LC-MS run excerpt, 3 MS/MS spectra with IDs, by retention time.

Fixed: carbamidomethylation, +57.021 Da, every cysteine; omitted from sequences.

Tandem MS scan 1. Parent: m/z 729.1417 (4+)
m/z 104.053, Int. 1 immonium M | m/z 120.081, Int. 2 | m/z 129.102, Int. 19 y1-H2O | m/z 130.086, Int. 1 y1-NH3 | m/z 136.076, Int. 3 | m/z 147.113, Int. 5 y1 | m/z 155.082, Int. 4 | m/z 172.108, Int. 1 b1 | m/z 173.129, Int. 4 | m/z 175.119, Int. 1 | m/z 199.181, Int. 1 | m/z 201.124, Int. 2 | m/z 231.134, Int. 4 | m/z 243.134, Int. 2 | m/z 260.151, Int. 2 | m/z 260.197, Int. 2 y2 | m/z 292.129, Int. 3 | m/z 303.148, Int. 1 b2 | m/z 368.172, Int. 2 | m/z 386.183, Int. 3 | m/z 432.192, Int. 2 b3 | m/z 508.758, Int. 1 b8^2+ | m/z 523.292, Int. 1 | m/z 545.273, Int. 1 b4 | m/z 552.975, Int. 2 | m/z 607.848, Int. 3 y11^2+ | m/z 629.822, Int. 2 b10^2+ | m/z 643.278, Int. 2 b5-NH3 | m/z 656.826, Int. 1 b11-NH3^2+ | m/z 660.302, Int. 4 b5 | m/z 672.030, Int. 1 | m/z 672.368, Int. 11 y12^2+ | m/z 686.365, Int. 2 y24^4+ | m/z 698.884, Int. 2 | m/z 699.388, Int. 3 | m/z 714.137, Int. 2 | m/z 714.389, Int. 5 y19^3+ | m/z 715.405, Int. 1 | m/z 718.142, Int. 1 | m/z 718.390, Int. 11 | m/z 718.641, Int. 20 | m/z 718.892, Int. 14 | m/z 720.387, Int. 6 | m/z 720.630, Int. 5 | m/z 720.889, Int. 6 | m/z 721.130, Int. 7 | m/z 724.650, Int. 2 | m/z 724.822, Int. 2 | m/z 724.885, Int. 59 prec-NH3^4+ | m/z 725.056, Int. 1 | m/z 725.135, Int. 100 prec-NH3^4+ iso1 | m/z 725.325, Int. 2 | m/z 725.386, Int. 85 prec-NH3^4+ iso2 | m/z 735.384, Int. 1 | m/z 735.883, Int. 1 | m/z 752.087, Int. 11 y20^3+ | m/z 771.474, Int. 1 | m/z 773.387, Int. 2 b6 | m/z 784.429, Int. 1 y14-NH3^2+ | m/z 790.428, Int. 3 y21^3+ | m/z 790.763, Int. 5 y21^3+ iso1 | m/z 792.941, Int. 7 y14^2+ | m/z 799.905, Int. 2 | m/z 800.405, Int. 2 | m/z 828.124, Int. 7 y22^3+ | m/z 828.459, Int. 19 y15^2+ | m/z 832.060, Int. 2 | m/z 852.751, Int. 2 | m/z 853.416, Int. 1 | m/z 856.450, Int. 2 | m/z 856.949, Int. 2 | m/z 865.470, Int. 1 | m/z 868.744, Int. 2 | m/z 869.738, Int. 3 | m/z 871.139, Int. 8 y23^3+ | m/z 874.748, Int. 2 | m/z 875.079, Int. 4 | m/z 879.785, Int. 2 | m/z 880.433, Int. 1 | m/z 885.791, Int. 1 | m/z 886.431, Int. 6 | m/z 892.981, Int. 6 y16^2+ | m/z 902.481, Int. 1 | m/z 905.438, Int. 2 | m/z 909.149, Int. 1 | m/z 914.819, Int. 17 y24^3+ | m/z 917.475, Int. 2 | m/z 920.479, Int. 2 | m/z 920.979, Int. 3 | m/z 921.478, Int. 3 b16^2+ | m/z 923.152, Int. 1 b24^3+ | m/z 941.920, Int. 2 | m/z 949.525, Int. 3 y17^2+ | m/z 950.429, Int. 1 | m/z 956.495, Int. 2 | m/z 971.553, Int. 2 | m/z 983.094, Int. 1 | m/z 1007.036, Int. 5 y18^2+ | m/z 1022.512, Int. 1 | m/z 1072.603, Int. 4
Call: (+43.01)-KMEIDLKDLEAQIEAANKARDEVIK
ID confidence: almost certain, 99%
Mods: carbamylation on the N-terminus
Calculated mass: 2912.5277 Da
Precursor error: +3.4 ppm

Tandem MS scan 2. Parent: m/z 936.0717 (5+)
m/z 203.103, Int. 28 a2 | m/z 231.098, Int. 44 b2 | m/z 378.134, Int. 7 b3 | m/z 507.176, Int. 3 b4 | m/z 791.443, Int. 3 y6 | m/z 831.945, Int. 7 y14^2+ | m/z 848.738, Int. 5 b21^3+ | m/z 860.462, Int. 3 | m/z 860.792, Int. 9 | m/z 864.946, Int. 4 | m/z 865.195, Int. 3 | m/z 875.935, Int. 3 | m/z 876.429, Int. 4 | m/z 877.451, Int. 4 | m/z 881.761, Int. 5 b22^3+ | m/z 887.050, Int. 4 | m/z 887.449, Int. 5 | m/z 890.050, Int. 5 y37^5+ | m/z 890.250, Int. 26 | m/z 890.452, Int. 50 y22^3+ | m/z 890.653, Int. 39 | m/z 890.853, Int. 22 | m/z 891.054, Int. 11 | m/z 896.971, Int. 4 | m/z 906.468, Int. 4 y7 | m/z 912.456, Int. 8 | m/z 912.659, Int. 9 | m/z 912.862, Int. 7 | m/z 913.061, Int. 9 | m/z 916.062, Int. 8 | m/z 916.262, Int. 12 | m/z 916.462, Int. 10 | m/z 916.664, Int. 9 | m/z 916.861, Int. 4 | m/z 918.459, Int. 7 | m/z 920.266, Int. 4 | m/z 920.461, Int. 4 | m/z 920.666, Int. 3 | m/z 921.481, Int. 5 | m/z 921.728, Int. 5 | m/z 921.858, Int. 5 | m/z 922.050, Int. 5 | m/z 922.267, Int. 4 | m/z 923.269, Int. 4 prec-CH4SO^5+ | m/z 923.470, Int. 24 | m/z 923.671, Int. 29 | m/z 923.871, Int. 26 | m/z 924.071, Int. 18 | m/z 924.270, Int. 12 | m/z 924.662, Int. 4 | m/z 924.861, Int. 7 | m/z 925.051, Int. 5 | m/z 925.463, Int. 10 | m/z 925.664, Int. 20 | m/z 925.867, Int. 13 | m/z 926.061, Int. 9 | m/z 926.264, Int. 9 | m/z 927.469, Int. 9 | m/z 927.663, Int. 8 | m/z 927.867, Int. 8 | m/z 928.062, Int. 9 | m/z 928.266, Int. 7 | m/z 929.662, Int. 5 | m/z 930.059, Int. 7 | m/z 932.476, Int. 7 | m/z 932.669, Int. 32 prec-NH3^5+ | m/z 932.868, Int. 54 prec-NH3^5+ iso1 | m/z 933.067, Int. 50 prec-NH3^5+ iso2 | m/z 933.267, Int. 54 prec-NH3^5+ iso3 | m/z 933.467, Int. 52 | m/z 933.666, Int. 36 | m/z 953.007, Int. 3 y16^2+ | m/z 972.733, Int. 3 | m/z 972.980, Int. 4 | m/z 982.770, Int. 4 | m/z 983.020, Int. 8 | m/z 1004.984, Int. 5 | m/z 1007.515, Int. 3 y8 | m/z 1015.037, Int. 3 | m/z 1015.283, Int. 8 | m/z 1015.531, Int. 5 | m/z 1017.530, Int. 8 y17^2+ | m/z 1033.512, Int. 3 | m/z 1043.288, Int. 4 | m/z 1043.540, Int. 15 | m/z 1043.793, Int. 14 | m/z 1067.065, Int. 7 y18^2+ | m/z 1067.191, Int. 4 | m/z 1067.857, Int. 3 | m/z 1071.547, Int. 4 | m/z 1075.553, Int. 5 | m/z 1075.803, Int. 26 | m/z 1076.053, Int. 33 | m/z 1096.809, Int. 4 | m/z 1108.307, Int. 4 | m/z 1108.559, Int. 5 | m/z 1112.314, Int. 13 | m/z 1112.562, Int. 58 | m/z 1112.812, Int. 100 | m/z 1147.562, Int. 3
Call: TEM(+15.99)ENEFVLIKKDVDEAYMNKVELESRLEGLTDEINFLR
ID confidence: highly likely, 85%
Mods: oxidation on M3
Calculated mass: 4675.3037 Da
Precursor error: +3.9 ppm

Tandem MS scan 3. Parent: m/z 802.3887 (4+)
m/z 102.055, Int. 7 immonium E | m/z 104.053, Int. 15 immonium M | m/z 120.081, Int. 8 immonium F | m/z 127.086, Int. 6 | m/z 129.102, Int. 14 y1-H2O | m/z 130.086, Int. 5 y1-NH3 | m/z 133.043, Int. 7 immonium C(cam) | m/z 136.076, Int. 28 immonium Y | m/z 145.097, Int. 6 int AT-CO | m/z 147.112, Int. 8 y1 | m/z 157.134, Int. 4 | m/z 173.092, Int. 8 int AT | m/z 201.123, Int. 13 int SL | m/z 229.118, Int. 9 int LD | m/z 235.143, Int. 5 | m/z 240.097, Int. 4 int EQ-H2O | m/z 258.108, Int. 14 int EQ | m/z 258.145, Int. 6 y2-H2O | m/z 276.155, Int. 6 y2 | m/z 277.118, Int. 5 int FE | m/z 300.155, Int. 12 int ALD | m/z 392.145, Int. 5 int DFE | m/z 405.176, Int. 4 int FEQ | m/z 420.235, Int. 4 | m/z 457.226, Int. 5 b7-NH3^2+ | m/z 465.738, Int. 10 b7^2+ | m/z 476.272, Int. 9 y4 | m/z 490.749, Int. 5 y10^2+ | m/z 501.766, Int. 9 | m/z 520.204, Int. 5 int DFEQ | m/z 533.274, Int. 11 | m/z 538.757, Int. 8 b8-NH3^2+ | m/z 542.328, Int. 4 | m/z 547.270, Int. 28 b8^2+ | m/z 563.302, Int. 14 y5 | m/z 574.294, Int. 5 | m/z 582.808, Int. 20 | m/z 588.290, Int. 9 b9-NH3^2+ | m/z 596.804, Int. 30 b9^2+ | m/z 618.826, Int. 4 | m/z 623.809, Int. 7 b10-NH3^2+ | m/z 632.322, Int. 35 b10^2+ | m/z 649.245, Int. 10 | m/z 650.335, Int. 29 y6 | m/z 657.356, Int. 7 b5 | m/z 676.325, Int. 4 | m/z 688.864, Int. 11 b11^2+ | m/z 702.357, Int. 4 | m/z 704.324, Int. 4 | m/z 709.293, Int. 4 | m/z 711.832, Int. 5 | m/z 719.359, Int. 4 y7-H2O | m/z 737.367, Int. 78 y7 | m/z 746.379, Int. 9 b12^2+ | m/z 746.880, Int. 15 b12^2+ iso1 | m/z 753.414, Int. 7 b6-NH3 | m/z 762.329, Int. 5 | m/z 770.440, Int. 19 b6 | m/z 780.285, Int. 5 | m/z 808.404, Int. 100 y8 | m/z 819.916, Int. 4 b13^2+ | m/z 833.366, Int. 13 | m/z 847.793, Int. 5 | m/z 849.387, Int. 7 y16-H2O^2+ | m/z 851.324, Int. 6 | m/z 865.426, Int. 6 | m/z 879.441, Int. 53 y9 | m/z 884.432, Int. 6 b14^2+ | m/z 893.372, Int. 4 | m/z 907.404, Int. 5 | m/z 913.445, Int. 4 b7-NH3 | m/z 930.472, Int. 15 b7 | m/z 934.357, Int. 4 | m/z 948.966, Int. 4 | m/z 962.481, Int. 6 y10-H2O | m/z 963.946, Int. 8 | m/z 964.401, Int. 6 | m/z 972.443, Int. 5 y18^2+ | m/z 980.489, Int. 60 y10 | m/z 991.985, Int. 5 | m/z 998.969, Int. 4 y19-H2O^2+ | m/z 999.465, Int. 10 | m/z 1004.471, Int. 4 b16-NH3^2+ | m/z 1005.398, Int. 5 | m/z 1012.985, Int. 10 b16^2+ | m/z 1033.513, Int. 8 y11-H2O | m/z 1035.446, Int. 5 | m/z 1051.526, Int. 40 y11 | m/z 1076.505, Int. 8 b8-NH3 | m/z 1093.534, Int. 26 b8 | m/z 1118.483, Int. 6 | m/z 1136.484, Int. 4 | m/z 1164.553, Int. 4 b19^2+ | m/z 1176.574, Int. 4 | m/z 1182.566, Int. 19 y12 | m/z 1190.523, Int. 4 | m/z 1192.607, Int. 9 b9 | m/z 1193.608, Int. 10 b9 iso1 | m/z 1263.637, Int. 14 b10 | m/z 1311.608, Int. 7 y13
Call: (+43.01)-DIKEKLCYVALDFEQEMATAASSSSLEK
ID confidence: almost certain, 98%
Mods: carbamylation on the N-terminus
Calculated mass: 3205.5159 Da
Precursor error: +3.1 ppm

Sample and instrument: The sample was obtained from Homo sapiens. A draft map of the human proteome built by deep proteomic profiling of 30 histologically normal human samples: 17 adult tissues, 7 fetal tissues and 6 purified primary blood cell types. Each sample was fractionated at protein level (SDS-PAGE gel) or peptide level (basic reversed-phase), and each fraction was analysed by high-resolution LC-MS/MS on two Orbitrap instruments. Sample details: clinical group: histologically normal; time: fetal; material: ovary; extract: basic reversed-phase peptide fractionation; method: basic reversed-phase fractionation, LTQ Orbitrap Velos; fraction: 20. Protease for the digest: trypsin. Fragmentation type: HCD.